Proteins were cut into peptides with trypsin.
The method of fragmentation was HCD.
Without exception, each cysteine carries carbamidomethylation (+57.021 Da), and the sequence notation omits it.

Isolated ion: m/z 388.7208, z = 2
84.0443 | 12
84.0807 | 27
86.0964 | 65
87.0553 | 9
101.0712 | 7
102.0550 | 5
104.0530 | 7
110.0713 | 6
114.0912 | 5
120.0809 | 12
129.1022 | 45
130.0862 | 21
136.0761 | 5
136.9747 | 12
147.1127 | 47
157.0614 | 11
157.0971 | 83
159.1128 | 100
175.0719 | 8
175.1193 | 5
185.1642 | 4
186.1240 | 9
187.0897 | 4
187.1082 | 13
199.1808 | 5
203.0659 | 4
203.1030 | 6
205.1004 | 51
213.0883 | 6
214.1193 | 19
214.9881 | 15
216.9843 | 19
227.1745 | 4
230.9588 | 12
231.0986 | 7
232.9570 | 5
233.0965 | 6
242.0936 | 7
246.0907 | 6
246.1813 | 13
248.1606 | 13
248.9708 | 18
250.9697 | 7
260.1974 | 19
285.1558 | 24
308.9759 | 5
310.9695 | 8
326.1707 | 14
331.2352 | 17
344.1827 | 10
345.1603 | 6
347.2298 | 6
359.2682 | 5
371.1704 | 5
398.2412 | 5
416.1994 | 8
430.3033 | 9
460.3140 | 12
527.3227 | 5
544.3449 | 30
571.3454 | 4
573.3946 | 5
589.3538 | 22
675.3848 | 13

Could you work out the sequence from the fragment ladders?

The precursor m/z of 388.7208 at charge 2+ translates to a neutral mass of 775.427 Da.

y ladder, read from the C-terminal end, beginning with water plus a proton (19.018):
y1 147.1127: +128.0949 = K
y2 260.1974: +113.0847 = L/I
y3 331.2352: +71.0378 = A
y4 430.3033: +99.0681 = V
y5 544.3449: +114.0416 = N
y6 675.3848: +131.0399 = M
Difference between MH+ and the last y ion: 101.05 = T

We match the spectrum to TMNVAIK, calculated mass 775.426 Da. Note that the steps do not separate L from I.

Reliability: 0.99
Ion assignments:
84.0807,Imm-K-NH3
86.0964,Imm-L/I
87.0553,Imm-N
104.0530,Imm-M
129.1022,y1-H2O+
130.0862,y1-NH3+
147.1127,y1+
205.1004,a2+
233.0965,b2+
260.1974,y2+
285.1558,internal-NVA
331.2352,y3+
345.1603,internal-MNV
398.2412,internal-NVAI
416.1994,internal-MNVA
430.3033,y4+
527.3227,y5-NH3+
544.3449,y5+
675.3848,y6+